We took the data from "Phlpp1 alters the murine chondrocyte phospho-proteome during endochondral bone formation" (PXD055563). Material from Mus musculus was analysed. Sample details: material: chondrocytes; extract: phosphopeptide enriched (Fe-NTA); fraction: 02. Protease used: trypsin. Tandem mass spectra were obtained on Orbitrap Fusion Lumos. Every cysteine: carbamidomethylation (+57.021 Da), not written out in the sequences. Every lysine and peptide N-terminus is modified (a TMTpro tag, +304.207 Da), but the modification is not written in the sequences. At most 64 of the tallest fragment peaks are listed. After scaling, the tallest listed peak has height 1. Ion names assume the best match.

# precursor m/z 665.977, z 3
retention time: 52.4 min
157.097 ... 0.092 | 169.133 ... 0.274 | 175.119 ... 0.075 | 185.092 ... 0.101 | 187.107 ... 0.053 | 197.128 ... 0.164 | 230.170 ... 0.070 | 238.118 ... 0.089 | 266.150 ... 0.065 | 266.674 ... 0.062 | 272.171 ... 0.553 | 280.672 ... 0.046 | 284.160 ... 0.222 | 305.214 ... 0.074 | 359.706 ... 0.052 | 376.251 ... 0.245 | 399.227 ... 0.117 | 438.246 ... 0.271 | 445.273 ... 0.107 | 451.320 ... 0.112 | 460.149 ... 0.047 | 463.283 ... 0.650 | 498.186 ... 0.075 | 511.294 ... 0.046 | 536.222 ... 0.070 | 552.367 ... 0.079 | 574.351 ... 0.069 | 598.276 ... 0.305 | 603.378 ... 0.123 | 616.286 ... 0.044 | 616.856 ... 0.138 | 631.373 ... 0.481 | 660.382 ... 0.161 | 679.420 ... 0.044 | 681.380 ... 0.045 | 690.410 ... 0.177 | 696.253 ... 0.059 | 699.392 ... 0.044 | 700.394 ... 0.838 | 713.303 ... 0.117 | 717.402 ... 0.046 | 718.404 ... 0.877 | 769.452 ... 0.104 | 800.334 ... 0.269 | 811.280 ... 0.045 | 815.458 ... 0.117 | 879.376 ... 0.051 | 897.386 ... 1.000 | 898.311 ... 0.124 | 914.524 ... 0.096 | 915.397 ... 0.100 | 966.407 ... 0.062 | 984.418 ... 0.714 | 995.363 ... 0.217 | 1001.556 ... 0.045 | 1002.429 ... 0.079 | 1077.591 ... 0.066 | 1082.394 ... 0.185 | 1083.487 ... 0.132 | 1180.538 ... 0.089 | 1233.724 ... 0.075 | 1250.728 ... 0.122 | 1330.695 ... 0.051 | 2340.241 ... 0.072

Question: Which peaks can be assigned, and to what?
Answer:
mz,ion
157.097,internal SP-CO
169.133,internal PV-CO
175.119,y1
185.092,internal SP
187.107,internal VS
197.128,internal PV
266.150,internal SPV-H2O
272.171,y2
284.160,internal SPV
305.214,intact tag
376.251,b1
438.246,y4-H3PO4
445.273,b2-H2O
460.149,internal PSDC
463.283,b2
498.186,y8^2+
536.222,y4
598.276,y5-H3PO4
603.378,a4
631.373,b4
690.410,a5
696.253,y5
700.394,b5-H2O
713.303,y6-H3PO4
718.404,b5
800.334,y7-H3PO4
811.280,y6
815.458,b6
897.386,y8-H3PO4
898.311,y7
914.524,b7
984.418,y9-H3PO4
995.363,y8
1001.556,b8
1082.394,y9
1083.487,y10-H3PO4
1180.538,y11-H3PO4

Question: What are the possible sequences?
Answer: ASPASPVSPSDCPS[Phospho]PR
Reliability: 99%

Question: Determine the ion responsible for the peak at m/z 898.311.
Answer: At m/z 898.311: y7, corresponding to the last 7 residues (SDCPSPR), charge 1+.